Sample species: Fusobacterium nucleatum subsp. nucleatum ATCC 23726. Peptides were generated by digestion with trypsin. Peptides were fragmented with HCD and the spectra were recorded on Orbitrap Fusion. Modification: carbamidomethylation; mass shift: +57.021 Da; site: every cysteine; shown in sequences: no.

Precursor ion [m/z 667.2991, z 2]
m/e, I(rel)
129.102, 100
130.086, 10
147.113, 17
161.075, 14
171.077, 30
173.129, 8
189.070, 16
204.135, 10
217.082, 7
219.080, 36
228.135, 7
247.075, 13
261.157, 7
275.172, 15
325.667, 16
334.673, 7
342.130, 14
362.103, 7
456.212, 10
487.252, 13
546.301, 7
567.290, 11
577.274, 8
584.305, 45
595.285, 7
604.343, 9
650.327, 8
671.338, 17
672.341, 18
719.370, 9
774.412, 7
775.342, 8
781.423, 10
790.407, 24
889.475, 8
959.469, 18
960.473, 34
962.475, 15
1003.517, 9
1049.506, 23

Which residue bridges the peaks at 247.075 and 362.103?
The residue mass of aspartate (D) is 115.027, which matches the gap of 115.028.

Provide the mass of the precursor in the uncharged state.
The expression (m/z − 1.00728) × 2 evaluates to 1332.584 Da.

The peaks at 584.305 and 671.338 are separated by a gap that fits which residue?
That is a gap of 87.033, so it matches serine (S) (residue mass 87.032).

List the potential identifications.
  DMDTSISPPENK, firm

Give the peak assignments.
- y1-H2O, 129.102
- y1-NH3, 130.086
- y1, 147.113
- a2, 219.080
- b2, 247.075
- y2, 261.157
- b3, 362.103
- y4, 487.252
- y5, 584.305
- y6, 671.338

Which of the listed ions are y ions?
y1, y2, y4, y5 and y6.

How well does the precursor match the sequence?
theoretical_mz=667.3006; error=-2.3 ppm.

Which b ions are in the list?
b2 and b3.